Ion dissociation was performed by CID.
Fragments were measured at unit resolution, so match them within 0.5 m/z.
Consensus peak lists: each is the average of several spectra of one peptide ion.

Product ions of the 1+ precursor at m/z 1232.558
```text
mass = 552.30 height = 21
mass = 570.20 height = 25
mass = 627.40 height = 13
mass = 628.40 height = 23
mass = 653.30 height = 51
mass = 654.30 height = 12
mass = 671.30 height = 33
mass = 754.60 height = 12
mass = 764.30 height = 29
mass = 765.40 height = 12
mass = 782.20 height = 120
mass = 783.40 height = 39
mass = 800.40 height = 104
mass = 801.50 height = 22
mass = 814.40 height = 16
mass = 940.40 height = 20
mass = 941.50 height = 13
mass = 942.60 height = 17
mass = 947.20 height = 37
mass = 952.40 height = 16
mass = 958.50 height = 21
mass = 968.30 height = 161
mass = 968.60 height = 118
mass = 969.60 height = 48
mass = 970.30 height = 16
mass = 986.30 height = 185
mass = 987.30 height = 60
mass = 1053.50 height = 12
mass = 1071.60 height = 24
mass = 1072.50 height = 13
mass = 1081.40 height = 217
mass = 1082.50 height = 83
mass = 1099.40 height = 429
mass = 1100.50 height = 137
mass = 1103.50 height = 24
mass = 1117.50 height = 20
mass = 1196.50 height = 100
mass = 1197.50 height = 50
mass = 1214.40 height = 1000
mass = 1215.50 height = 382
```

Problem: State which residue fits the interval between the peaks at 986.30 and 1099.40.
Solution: A gap of 113.10 fits leucine or isoleucine (L/I), residue mass 113.08.

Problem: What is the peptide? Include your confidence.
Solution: EGVFHTEWLD - confident, 99%

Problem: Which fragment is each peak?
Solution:
ion	m/z
precursor-H2O	1214.40
b9	1099.40
b9-H2O	1081.40
b8	986.30
b8-H2O	968.30
b9 iso1	1100.50
b7-H2O or y6-H2O	782.20
b7 or y6	800.40
b9-H2O iso1	1082.50
b8 iso1	987.30
b6-H2O	653.30
y9	1103.50
b5-H2O	552.30

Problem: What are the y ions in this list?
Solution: y9.

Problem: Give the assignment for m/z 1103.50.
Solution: m/z 1103.50 represents y9, namely the last 9 residues (GVFHTEWLD), charge 1+.